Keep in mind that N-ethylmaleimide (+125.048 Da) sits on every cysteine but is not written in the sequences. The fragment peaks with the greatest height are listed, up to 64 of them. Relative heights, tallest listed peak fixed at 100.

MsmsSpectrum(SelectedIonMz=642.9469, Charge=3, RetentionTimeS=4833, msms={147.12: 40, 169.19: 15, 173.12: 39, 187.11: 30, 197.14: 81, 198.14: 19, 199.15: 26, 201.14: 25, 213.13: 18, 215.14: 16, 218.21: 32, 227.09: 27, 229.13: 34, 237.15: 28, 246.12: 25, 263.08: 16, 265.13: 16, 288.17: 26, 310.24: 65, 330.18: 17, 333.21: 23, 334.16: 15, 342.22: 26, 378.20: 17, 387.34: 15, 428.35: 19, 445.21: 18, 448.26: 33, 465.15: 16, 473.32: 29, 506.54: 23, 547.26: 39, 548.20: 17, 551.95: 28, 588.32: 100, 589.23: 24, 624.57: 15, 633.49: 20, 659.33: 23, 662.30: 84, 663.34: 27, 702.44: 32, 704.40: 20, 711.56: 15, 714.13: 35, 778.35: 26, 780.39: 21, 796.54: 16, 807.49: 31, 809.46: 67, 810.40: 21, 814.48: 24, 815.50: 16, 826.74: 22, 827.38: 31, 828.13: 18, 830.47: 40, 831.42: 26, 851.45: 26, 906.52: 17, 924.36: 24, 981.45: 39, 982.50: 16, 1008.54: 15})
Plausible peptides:
1. [Delta:H(2)C(2)]-LGIYDADGDGDFDVDDAK	90%
Bonds covered: 13 of 17
Protein: Aspartyl/asparaginyl beta-hydroxylase (ASPH, Q12797)
Position in protein: 87-104
Organism: Homo sapiens
Measured neutral mass: 1925.819 Da
Peak labels: 147.12 [y1], 169.19 [a2], 197.14 [b2], 201.14 [y2-NH3], 218.21 [y2], 310.24 [b3], 333.21 [y3], 448.26 [y4], 473.32 [b4], 547.26 [y5], 548.20 [y5 isotope], 588.32 [b5], 589.23 [b5 isotope], 633.49 [b12 2+], 659.33 [b6], 662.30 [y6], 663.34 [y6 isotope], 809.46 [y7 or y15 2+], 924.36 [y8], 981.45 [y9], 982.50 [y9 isotope]

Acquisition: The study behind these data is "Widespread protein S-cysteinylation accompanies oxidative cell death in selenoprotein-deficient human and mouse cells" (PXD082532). Species in the dataset: Homo sapiens and Mus musculus. Experimental condition: extract: in-gel tryptic digest. Cleavage enzyme: trypsin. Fragmentation: HCD; instrument: Orbitrap Fusion Lumos. Low-resolution MS/MS; allow 0.5 m/z on fragment masses.